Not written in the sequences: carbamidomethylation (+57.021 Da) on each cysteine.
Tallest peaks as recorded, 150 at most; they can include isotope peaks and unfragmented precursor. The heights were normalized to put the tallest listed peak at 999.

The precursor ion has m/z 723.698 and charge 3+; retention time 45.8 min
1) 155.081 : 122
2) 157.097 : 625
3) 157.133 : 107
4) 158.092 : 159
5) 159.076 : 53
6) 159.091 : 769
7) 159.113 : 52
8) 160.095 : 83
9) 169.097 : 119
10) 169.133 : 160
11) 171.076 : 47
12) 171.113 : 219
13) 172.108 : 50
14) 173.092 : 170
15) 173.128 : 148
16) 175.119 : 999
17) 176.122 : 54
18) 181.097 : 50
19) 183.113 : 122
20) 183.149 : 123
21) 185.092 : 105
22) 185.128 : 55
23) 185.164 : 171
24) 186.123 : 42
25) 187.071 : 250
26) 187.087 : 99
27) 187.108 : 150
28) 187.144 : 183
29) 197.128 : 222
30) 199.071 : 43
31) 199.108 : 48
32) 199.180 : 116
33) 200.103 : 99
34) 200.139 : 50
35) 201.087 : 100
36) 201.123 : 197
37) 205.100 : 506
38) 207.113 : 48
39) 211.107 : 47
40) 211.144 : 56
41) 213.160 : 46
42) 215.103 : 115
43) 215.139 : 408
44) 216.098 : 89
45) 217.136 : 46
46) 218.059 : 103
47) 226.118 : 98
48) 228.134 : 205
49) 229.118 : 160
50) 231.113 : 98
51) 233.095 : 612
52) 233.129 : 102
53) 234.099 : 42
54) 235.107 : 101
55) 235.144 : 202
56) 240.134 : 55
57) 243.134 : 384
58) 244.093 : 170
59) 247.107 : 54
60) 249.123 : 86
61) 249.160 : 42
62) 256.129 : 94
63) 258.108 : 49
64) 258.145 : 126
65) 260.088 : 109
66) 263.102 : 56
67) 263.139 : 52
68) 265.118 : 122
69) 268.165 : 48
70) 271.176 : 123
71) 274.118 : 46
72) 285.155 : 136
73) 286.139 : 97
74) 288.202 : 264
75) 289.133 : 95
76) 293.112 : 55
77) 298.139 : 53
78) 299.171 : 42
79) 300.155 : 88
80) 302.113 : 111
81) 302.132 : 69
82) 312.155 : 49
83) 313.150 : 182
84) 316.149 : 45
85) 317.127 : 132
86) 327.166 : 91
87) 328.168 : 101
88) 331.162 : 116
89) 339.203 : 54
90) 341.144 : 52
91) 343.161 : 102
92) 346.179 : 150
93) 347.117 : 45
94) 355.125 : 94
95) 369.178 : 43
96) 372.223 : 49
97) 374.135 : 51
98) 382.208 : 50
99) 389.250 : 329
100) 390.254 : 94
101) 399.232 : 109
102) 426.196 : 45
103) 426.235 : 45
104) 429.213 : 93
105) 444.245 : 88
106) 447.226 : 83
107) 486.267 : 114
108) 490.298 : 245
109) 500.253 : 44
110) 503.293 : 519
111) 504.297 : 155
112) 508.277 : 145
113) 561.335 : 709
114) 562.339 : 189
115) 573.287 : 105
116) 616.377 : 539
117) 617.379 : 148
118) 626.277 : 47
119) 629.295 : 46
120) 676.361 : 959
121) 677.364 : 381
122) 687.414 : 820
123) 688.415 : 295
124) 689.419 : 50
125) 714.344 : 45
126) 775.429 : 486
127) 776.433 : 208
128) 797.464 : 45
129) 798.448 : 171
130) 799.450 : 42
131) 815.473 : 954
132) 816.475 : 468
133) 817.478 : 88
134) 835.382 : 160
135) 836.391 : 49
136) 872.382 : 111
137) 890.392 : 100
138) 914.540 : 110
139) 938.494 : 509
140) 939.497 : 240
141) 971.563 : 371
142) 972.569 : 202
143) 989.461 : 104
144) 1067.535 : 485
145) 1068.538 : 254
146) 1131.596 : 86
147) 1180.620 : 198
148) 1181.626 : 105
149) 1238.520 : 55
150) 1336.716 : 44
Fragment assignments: 175.12 (y1 +R), 288.20 (y2 +I), 389.25 (y3 +T), 490.30 (y4 +T), 561.34 (y5 +A), 676.36 (y6 +D), 775.43 (y7 +V), 938.49 (y8 +Y), 1067.54 (y9 +E), 1180.62 (y10 +I), 1336.72 (y12 +GV), 233.10 (b2 +TM), 346.18 (b3 +I), 447.23 (b4 +T), 890.39 (b9), 989.46 (b10 +V), 158.09 (y1-NH3), 271.18 (y2-NH3), 372.22 (y3-NH3), 186.12 (y3-H2O 2+), 328.17 (b3-H2O), 429.21 (b4-H2O), 500.25 (b5-H2O), 629.30 (b6-H2O), 872.38 (b9-H2O), 205.10 (a2), 244.09 (GEG internal), 258.11 (AEG internal), 286.14 (EGV internal), 302.13 (TAE internal), 343.16 (GEGV internal), 176.12 (y1 isotope), 234.10 (b2 isotope), 390.25 (y3 isotope), 562.34 (y5 isotope), 677.36 (y6 isotope), 776.43 (y7 isotope), 939.50 (y8 isotope), 1068.54 (y9 isotope), 1181.63 (y10 isotope)
Sequence: TMITAEGEGVIEYVDATTIR
Confidence: 0.99
Chemical formula: C93H153N23O34S | Calculated monoisotopic mass: 2168.0671 Da | Intensity explained: 38% | Bonds covered: 15 of 19 | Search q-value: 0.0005

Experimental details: Proteins were proteolysed with trypsin. Spectra were recorded on Q Exactive using HCD fragmentation.